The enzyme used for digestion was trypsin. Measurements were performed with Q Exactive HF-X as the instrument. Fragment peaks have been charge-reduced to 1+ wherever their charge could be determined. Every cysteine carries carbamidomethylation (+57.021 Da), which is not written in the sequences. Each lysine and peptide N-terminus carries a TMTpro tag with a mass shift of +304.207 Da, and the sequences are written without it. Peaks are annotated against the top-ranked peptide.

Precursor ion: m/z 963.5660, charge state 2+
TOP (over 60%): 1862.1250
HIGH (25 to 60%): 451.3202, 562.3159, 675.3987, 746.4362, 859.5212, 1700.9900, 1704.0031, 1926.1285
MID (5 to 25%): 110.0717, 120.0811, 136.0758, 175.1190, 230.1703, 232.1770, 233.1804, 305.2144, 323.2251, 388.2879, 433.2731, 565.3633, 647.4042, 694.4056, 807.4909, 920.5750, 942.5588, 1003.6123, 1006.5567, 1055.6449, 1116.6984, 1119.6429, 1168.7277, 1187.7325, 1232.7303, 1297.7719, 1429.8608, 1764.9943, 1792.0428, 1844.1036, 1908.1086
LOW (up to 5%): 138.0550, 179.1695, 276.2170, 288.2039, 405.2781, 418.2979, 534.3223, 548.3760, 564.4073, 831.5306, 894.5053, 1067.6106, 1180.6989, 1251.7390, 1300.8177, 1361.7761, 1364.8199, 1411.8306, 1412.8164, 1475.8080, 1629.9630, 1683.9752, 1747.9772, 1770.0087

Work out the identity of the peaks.
451.3202 y1, 565.3633 y2, 694.4056 y3, 807.4909 y4, 920.5750 y5, 1067.6106 y6, 1180.6989 y7, 1251.7390 y8, 1364.8199 y9, 433.2731 b1, 562.3159 b2, 675.3987 b3, 746.4362 b4, 859.5212 b5, 1006.5567 b6, 1119.6429 b7, 1232.7303 b8, 1361.7761 b9, 1475.8080 b10, 1003.6123 y6-CH4SO, 1116.6984 y7-CH4SO, 1187.7325 y8-CH4SO, 1300.8177 y9-CH4SO, 1429.8608 y10-CH4SO, 942.5588 b6-CH4SO, 1055.6449 b7-CH4SO, 1168.7277 b8-CH4SO, 1297.7719 b9-CH4SO, 405.2781 a1, 534.3223 a2, 647.4042 a3, 831.5306 a5, 1926.1285 prec, 305.2144 whole tag

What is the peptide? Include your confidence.
QEIALM[Oxidation]LLENK
Confidence in the match: 0.99

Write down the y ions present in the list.
y1, y2, y3, y4, y5, y6, y7, y8 and y9.

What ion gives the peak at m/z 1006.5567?
m/z: 1006.5567 | Ion: b6 | Description: the first 6 residues (QEIALM), charge 1+